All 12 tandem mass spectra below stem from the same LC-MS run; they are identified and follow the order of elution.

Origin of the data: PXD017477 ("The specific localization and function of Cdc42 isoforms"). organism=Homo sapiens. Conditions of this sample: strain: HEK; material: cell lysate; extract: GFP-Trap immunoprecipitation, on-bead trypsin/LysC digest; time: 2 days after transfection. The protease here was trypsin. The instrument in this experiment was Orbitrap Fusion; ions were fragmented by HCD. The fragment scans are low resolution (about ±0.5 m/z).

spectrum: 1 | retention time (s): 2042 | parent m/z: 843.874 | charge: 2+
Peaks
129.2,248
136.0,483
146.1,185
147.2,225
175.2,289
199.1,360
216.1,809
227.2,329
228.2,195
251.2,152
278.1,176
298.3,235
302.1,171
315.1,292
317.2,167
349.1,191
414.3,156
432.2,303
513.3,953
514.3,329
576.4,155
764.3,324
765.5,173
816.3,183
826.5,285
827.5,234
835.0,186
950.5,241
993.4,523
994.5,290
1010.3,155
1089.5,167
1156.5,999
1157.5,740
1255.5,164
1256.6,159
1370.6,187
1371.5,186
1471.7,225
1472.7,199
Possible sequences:
  SQTDVYNDSTNLACR, probability 0.90
Measured neutral mass: 1685.733 Da
Peaks accounted for: y_1 175.2 | y_2 278.1 | y_3 349.1 | y_5 576.4 | y_7 764.3 | y_9 993.4 | y_10 1156.5 | y_11 1255.5 | y_12 1370.6 | y_13 1471.7 | b_2 216.1 | b_3 317.2 | b_4 432.2 | b_9 1010.3 | b_2-NH3 199.1 | b_5-H2O 513.3 | prec-H2O^2 835.0 | imm Y 136.0 | b_5-H2O iso1 514.3 | y_7 iso1 765.5 | y_9 iso1 994.5 | y_10 iso1 1157.5 | y_11 iso1 1256.6 | y_12 iso1 1371.5 | y_13 iso1 1472.7

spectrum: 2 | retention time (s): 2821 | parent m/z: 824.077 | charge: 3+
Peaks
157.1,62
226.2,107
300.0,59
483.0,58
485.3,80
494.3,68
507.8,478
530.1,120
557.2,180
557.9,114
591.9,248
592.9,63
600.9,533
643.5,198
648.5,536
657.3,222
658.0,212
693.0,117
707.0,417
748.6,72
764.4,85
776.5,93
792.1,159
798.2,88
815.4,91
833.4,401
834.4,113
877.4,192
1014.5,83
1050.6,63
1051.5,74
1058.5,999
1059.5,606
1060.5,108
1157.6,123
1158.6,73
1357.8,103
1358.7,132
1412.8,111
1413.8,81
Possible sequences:
  RENFCNIHVSLVPQPSSTGEQK, probability 0.90
Measured neutral mass: 2469.209 Da
Peaks accounted for: y_8 833.4 | y_10 1058.5 | y_10^2 530.1 | y_13 1357.8 | b_6 764.4 | b_7 877.4 | b_8 1014.5 | b_8^2 507.8 | b_9^2 557.2 | b_10^2 600.9 | b_11^2 657.3 | b_12 1412.8 | b_12^2 707.0 | y_8-H2O 815.4 | b_10-H2O^2 591.9 | b_11-H2O^2 648.5 | y_11 or y_21^2 1157.6 | y_8 iso1 834.4 | y_10 iso1 1059.5 | b_12 iso1 1413.8

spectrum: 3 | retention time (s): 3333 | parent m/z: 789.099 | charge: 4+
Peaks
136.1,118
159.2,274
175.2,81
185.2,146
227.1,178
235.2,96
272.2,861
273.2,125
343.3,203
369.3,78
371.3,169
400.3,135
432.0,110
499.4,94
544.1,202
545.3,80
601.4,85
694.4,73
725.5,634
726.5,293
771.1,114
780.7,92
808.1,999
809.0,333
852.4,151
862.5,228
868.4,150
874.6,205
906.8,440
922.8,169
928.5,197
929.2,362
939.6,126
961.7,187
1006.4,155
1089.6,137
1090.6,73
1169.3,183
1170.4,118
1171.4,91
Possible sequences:
  TGLVYDQNM[+15.9949]M[+15.9949]NHCNLWDSHHPEVPQR, probability 0.90
Measured neutral mass: 3152.367 Da
Peaks accounted for: y_1 175.2 | y_3 400.3 | y_4 499.4 | y_6 725.5 | y_7 862.5 | y_7^2 432.0 | y_9^2 544.1 | y_10^2 601.4 | y_11^2 694.4 | y_13^2 808.1 | y_23^3 961.7 | b_3 272.2 | b_4 371.3 | a_4 343.3 | imm Y 136.1 | y_6 iso1 726.5

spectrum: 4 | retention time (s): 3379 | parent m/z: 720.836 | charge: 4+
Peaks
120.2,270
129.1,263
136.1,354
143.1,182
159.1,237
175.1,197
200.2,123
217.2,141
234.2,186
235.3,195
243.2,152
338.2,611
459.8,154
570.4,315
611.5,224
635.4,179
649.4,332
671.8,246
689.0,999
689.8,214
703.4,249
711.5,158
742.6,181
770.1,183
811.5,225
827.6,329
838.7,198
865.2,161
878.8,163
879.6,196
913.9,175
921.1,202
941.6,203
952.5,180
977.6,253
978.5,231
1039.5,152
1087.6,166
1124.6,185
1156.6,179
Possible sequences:
  AAGSPHLTLEFCNYPSSMRDHIDYR, probability 0.90
Measured neutral mass: 2879.315 Da
Peaks accounted for: y_1 175.1 | y_2 338.2 | y_5 703.4 | y_11^2 689.0 | y_13^2 827.6 | y_14^2 878.8 | y_15^2 952.5 | y_15^3 635.4 | b_2 143.1 | b_3 200.2 | b_10 977.6 | b_11 1124.6 | b_13^2 671.8 | y_8-H2O 1087.6 | imm F 120.2 | imm Y 136.1

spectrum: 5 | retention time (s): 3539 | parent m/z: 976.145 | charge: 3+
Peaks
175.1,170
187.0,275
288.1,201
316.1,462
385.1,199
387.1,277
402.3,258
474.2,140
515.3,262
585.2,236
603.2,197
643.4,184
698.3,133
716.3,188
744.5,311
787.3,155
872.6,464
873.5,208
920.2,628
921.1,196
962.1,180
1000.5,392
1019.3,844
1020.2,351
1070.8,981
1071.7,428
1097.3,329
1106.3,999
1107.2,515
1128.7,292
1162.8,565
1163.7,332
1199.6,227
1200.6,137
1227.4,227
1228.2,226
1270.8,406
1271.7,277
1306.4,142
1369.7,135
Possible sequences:
  ADEASELACPTPKEDGLAQQQTQLNLR, probability 0.90
Measured neutral mass: 2925.413 Da
Peaks accounted for: y_1 175.1 | y_3 402.3 | y_4 515.3 | y_5 643.4 | y_6 744.5 | y_7 872.6 | y_8 1000.5 | y_9 1128.7 | y_10 1199.6 | y_12 1369.7 | y_16^2 920.2 | y_18^2 1019.3 | y_19^2 1070.8 | y_20^2 1106.3 | y_21^2 1162.8 | y_22^2 1227.4 | y_23^2 1270.8 | y_24^2 1306.4 | b_2 187.0 | b_3 316.1 | b_4 387.1 | b_5 474.2 | b_6 603.2 | b_7 716.3 | b_8 787.3 | b_6-H2O 585.2 | b_7-H2O 698.3 | y_2 or a_3 288.1 | y_3-NH3 or b_8-H2O^2 385.1 | y_7 iso1 873.5 | y_10 iso1 1200.6

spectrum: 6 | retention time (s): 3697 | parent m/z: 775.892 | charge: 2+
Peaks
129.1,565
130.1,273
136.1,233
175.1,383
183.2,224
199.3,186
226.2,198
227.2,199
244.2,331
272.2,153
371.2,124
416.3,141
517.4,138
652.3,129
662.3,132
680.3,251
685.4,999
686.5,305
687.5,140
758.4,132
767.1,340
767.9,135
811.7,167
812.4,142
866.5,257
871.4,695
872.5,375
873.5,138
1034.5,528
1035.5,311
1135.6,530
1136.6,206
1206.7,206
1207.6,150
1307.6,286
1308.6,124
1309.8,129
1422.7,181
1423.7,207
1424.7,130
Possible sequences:
  KDTATYWPLNWR, probability 0.99
Measured neutral mass: 1549.769 Da
Peaks accounted for: y_1 175.1 | y_5 685.4 | y_6 871.4 | y_7 1034.5 | y_8 1135.6 | y_9 1206.7 | y_10 1307.6 | y_11 1422.7 | b_2 244.2 | b_4 416.3 | b_5 517.4 | b_6 680.3 | b_7 866.5 | b_2-H2O 226.2 | b_2-NH3 227.2 | b_6-H2O 662.3 | a_6 652.3 | prec-H2O^2 767.1 | imm Y 136.1 | y_5 iso1 686.5 | y_6 iso1 872.5 | y_7 iso1 1035.5 | y_8 iso1 1136.6 | y_9 iso1 1207.6 | y_10 iso1 1308.6

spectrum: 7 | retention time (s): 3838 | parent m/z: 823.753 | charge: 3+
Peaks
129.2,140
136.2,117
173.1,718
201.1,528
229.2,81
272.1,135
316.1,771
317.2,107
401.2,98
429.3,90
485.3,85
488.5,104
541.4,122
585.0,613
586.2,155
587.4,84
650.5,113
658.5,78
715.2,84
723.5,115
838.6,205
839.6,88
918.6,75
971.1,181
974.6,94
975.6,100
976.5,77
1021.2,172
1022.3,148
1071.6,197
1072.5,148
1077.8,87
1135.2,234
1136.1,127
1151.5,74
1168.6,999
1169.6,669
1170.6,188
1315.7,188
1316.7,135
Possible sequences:
  SLDITTSTTAYFPPGATLNNKEK, probability 0.90
Measured neutral mass: 2468.237 Da
Peaks accounted for: y_9 974.6 | y_10 1071.6 | y_11 1168.6 | y_11^2 585.0 | y_12 1315.7 | y_12^2 658.5 | y_19^2 1021.2 | y_20^2 1077.8 | y_21^2 1135.2 | b_2 201.1 | b_3 316.1 | b_4 429.3 | y_1-H2O 129.2 | y_11-NH3 1151.5 | a_2 173.1 | a_4 401.2 | imm Y 136.2 | y_10 iso1 1072.5 | y_11 iso1 1169.6 | y_12 iso1 1316.7

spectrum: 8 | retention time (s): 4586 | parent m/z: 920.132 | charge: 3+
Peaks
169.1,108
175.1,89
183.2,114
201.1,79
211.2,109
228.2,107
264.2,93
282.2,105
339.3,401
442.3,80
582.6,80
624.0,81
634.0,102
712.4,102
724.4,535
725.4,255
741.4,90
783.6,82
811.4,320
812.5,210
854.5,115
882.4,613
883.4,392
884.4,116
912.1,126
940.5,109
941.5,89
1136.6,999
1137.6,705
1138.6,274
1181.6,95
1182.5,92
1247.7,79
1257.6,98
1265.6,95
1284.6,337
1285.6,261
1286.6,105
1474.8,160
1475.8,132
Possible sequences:
  RANNNAAVAPTTCPLQPVTDPFAFSR, probability 0.90
Measured neutral mass: 2757.374 Da
Peaks accounted for: y_1 175.1 | y_6 724.4 | y_8 940.5 | y_10 1136.6 | y_13 1474.8 | b_2 228.2 | b_7 712.4 | b_8 811.4 | b_9 882.4 | b_12 1181.6 | b_13 1284.6 | y_11-NH3 1247.7 | b_2-NH3 211.2 | b_12-H2O^2 582.6 | b_13-H2O^2 634.0 | a_9 854.5 | y_6 iso1 725.4 | b_8 iso1 812.5 | b_9 iso1 883.4 | y_10 iso1 1137.6 | b_13 iso1 1285.6 | y_13 iso1 1475.8

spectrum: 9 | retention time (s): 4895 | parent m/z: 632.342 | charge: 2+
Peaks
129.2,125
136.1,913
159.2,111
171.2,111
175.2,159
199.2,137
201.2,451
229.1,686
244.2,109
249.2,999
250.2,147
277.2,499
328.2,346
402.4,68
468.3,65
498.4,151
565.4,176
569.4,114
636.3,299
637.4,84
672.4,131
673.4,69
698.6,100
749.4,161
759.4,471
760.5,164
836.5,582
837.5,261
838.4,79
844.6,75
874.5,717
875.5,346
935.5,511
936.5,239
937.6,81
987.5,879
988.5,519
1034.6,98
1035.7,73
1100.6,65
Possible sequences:
  YLLDSCAPLLR, probability 0.90
Measured neutral mass: 1262.669 Da
Peaks accounted for: y_1 175.2 | y_4 498.4 | y_5 569.4 | y_6 672.4 | y_7 759.4 | y_8 874.5 | y_9 987.5 | y_10 1100.6 | b_2 277.2 | a_2 249.2 | y_6 iso1 673.4 | y_7 iso1 760.5 | y_8 iso1 875.5 | y_9 iso1 988.5

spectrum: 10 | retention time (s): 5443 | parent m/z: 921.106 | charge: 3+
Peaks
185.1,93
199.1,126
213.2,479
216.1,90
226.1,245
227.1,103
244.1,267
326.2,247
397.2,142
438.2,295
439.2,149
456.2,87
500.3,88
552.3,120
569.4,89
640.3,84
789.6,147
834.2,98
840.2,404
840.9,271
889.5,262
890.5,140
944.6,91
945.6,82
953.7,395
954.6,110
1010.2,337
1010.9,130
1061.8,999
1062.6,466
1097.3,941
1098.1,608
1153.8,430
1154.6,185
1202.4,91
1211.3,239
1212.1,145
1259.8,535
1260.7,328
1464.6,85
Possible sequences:
  ENPDLACLQSIIFDEERSPEEQAK, probability 0.90
Measured neutral mass: 2760.296 Da
Peaks accounted for: y_10 1202.4 | y_12 1464.6 | y_13^2 789.6 | y_15^2 889.5 | y_16^2 953.7 | y_17^2 1010.2 | y_18^2 1061.8 | y_19^2 1097.3 | y_20^2 1153.8 | y_21^2 1211.3 | y_22^2 1259.8 | y_22^3 840.2 | b_2 244.1 | b_4 456.2 | b_5 569.4 | b_6 640.3 | b_2-H2O 226.1 | b_4-H2O 438.2 | b_5-NH3 552.3 | a_2 216.1 | y_8 or y_16-H2O^2 944.6

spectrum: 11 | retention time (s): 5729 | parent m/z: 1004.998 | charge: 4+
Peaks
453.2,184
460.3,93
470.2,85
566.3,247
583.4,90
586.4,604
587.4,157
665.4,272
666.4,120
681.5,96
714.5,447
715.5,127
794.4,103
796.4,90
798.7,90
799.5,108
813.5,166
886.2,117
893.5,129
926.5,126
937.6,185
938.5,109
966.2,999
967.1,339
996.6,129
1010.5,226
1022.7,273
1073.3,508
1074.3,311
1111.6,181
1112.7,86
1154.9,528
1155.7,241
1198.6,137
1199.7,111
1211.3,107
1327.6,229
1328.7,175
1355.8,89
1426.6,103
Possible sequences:
  VASGNDHLVMLTADGDLYTLGCGEQGQLGRVPELFANR, probability 0.90
Measured neutral mass: 4015.963 Da
Peaks accounted for: y_16^2 886.2 | y_18^2 966.2 | y_19^2 1022.7 | y_20^2 1073.3 | y_21^2 1154.9 | y_22^2 1211.3 | b_7 681.5 | b_8 794.4 | b_9 893.5 | b_16^2 798.7

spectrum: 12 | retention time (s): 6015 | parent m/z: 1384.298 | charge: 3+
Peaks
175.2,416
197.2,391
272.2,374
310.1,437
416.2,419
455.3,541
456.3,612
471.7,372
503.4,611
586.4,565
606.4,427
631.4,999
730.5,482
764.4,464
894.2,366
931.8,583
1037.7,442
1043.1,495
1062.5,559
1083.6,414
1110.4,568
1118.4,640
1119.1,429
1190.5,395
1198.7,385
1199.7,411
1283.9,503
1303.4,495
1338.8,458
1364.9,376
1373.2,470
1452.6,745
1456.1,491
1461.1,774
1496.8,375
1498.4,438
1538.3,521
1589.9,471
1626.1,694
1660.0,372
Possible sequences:
  LDGKLDQEGDDVQTAAEEVLADGDTLDFEDDTVQSSGPR, probability 0.90
Measured neutral mass: 4149.872 Da
Peaks accounted for: y_1 175.2 | y_2 272.2 | y_4 416.2 | y_5 503.4 | y_6 631.4 | y_7 730.5 | y_11 1190.5 | y_13 1452.6 | y_21^2 1119.1 | y_24^2 1283.9